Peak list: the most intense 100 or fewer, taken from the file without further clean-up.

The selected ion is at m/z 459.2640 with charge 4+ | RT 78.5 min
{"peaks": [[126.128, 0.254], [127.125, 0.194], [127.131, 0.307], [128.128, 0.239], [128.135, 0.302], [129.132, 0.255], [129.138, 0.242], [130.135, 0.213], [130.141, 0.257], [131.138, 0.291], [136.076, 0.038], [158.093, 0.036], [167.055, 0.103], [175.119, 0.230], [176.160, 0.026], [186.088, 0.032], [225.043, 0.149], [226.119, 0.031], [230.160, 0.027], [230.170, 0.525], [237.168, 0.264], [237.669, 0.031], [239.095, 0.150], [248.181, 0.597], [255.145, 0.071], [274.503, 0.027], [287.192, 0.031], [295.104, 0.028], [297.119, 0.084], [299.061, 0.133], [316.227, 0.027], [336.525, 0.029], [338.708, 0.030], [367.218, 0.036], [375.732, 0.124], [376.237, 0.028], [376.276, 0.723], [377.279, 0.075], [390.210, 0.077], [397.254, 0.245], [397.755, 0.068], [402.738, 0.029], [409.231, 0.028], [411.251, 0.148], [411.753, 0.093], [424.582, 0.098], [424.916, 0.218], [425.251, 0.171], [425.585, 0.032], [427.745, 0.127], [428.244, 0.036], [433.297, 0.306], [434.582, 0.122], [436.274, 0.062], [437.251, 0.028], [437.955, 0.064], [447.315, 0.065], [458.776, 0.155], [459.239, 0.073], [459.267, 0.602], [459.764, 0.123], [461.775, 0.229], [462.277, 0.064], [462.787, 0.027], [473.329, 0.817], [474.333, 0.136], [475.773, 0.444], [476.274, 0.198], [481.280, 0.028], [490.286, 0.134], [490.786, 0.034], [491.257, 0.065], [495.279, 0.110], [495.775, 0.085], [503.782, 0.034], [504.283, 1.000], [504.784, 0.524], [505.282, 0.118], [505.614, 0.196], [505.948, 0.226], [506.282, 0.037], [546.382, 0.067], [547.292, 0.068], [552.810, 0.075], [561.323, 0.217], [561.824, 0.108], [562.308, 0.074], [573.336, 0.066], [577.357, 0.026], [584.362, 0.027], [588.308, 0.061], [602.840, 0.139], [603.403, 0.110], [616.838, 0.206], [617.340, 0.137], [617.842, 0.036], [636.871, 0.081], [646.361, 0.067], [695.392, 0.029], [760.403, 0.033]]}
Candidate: (tmt)-LRGHGAEGPQEPK(tmt)
Confidence: confident
Next best: -
Mods: a TMT 6/10/11-plex tag on the N-terminus and a TMT 6/10/11-plex tag on K13
Chemical formula: C74[13C]8H134N22[15N]2O23
Precursor error: +0.3 ppm
Share of listed intensity explained: 60%
Bond coverage: 8 of 12
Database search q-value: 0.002
Protein's organism: Homo sapiens
Measured neutral mass: 1833.027 Da
Residues the ladder does not order: L1-G5
Fragment ions:
b8++ 504.283
y2 473.329
y1 376.276
parent++++ 459.267
cleaved tag 230.170
b8++ isotope 504.784
b7++ 475.773
reporter ion 127.131
reporter ion 128.135
reporter ion 131.138
y2++ 237.168
reporter ion 130.141
reporter ion 129.132
reporter ion 126.128
reporter ion 129.138
reporter ion 128.128
reporter ion 130.135
b10++ 616.838
b7++ isotope 476.274
reporter ion 127.125
b6++ 411.251
b10++ isotope 617.340
y2 isotope 474.333
b5++ 375.732
b8++ 2nd isotope 505.282
b8-H2O++ 495.279
b6++ isotope 411.753
y1 isotope 377.279
b9++ 552.810
b5-NH3++ 367.218
b10++ 2nd isotope 617.842
internal-PQ 226.119
y2++ isotope 237.669
b4-NH3++ 338.708
b8+++ 336.525
b6-NH3++ 402.738
b5++ isotope 376.237
b6+++ 274.503
y3-H2O 584.362

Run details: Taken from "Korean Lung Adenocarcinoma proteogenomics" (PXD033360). Organism: Homo sapiens. Sample details: material: lung tissue; clinical group: never-smoker lung adenocarcinoma without EGFR or ALK alteration; extract: tryptic peptides, high-pH reversed-phase fraction, global proteome; fraction: 16. For digestion, trypsin was used. Fragmentation by HCD; spectra measured on Q Exactive.